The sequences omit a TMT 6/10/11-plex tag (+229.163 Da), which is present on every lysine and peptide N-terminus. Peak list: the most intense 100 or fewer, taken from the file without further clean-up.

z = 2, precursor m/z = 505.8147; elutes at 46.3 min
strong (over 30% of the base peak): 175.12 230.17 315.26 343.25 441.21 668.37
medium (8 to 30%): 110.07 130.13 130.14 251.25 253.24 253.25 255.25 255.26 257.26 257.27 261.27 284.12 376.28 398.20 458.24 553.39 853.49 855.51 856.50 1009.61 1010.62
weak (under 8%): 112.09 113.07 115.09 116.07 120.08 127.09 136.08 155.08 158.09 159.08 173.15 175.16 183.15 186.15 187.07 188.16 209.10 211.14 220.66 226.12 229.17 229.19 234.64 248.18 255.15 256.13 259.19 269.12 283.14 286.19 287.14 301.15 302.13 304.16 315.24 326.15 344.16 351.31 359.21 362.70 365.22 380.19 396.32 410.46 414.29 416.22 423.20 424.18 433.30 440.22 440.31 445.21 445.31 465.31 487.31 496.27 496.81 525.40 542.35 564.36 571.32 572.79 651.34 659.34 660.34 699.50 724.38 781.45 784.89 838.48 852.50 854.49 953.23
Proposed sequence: IPIPGER 0.95
Formula: C43[13C]4H80N11[15N]O12
Error: +2.5 ppm
Bond coverage: 5 of 6
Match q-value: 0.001
Organism: Pisum sativum
Peak identities:
- y1, 175.12
- y2, 304.16
- y4, 458.24
- y5, 571.32
- y6, 668.37
- b1, 343.25
- b2, 440.31
- b3, 553.39
- y1-17, 158.09
- y2-17, 287.14
- y3-17, 344.16
- y4-18, 440.22
- y4-17, 441.21
- y6-17, 651.34
- a1, 315.26
- a3, 525.40
- p-18^2+, 496.81
- p, 1010.62
- int. PGE, 284.12
- int. PIPG, 365.22
- imm R-17, 112.09
- whole tag, 230.17
- reporter ion, 130.13
- reporter ion, 130.14

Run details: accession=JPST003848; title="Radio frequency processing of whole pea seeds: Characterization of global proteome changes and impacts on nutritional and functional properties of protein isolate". The sample comes from Lathyrus oleraceus subsp. oleraceus. Conditions of this sample: material: seed protein isolate. Enzyme: trypsin. The measurements were made on Q Exactive.